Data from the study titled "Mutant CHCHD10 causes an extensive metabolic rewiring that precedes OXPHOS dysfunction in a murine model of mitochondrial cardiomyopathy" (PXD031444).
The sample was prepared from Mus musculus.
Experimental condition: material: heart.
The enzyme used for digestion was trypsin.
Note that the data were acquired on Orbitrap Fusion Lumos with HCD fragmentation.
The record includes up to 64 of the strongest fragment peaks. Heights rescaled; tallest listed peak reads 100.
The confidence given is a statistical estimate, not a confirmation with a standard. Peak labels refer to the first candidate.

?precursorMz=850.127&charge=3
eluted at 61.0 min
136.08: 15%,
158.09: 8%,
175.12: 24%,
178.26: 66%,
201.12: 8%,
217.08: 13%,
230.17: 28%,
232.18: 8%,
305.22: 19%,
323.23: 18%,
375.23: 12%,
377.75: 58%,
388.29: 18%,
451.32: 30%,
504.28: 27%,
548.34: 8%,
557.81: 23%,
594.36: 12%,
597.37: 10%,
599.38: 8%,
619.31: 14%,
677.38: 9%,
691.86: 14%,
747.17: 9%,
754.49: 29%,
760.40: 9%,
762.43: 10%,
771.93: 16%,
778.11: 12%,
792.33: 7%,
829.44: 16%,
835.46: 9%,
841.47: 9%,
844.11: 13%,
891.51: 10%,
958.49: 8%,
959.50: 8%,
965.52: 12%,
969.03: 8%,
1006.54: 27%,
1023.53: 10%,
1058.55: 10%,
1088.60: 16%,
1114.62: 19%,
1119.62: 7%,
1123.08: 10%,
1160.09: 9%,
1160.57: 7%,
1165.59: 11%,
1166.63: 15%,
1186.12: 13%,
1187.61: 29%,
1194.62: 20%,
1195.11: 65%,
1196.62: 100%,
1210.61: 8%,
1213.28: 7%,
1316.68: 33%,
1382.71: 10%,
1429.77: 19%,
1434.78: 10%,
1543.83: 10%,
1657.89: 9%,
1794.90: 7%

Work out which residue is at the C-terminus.
Lysine, symbol K.

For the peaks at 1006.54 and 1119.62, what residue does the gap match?
The peaks are 113.08 apart, matching leucine or isoleucine (L/I) with residue mass 113.08.

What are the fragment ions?
y3 2+ at 377.75, y9 at 1316.68, y1 at 451.32, y3 at 754.49, b6 at 1006.54, y7 2+ at 557.81, y10 at 1429.77, tag ion at 305.22, y7 at 1114.62, y11 2+ at 771.93, y12 2+ at 829.44, b2 at 217.08, y15 3+ at 778.11, b10 at 1434.78, b5 at 891.51, y12 at 1657.89, int(EK(tmtpro)D) at 677.38, b7 at 1119.62, b14 at 1794.90

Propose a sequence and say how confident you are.
TDLEK(tmtpro)DIISDTSGDFRK(tmtpro) - very high